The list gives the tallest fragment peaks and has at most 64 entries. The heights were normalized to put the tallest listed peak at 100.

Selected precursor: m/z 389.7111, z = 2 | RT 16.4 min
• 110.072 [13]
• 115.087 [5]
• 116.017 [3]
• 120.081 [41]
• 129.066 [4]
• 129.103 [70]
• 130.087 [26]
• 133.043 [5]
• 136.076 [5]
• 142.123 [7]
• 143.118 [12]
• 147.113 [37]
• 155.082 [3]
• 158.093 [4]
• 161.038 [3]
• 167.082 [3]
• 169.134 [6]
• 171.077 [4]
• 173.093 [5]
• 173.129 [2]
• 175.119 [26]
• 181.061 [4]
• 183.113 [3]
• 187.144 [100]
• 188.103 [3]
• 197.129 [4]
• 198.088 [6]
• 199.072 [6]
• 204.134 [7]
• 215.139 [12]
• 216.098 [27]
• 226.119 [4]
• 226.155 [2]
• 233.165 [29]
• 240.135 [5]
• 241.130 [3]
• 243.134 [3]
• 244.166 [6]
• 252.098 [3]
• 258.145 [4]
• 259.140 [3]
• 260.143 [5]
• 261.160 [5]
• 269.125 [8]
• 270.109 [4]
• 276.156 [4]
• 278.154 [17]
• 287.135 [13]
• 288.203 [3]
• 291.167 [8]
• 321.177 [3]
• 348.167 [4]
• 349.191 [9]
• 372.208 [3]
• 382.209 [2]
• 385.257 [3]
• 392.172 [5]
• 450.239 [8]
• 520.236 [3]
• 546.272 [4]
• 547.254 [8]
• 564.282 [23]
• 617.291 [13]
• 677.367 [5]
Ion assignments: y1 (147.113), y2 (278.154), y3 (349.191), y4 (450.239), y5 (564.282), y6 (677.367), b2 (215.139), y1-18 (129.103), y1-17 (130.087), y2-18 (260.143), y5-18 (546.272), y5-17 (547.254), b2-18 (197.129), a2 (187.144), internal NTA-18 (269.125), internal NTA (287.135)
Best match: TLNTAMK
ID confidence: very high
Runners-up: nothing close
Calculated monoisotopic mass: 777.4055 Da; Share of listed intensity explained: 52%; Cleavages seen: 6 of 6; Protein: Ropporin-1-like protein (Ropn1l, Q9EQ00); Location: 140-146; Protein's organism: Mus musculus

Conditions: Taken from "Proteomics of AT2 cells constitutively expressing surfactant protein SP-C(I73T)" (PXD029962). The biological material was derived from Mus musculus. The protease here was trypsin. Data were collected with HCD fragmentation on Q Exactive HF.